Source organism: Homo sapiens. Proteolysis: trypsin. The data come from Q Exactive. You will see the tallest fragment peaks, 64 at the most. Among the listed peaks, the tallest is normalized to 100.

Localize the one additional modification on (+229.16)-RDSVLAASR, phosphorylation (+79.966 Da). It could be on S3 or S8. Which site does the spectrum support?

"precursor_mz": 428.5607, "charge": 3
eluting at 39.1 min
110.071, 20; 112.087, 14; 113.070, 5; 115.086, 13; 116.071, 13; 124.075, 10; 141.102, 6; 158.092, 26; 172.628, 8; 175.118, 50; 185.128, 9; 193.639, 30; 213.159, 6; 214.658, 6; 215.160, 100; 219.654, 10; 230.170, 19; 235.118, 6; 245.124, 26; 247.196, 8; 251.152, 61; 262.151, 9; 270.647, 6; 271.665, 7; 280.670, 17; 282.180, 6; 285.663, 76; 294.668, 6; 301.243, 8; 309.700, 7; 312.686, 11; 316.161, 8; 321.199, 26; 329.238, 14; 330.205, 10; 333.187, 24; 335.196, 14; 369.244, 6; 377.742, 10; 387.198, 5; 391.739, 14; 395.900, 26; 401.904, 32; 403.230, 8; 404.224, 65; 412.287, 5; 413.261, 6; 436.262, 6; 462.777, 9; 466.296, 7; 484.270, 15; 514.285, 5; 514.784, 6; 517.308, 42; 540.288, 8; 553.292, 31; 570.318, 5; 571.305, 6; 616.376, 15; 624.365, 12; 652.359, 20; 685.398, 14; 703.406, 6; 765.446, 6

S3 carries the modification: (+229.16)-RDS(+79.97)VLAASR. y(3) at 333.187, y(4) at 404.224 and y(5) at 517.308 will fit S3 but will not fit S8.

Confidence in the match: 99%
Marked peaks:
R-17 immonium	112.087
y(1)-17	158.092
y(1)	175.118
LA internal	185.128
b(1)^2+	193.639
VL internal	213.159
cleaved tag	230.170
y(2)-17	245.124
b(2)^2+	251.152
y(2)	262.151
b(3)-98^2+	285.663
y(3)-17	316.161
y(3)	333.187
b(4)-98^2+	335.196
y(4)-17	387.198
b(5)-98^2+	391.739
precursor-98^3+	395.900
y(4)	404.224
b(7)-98^2+	462.777
b(2)-17	484.270
y(5)	517.308
b(3)-98	570.318
y(6)	616.376
y(7)-98	685.398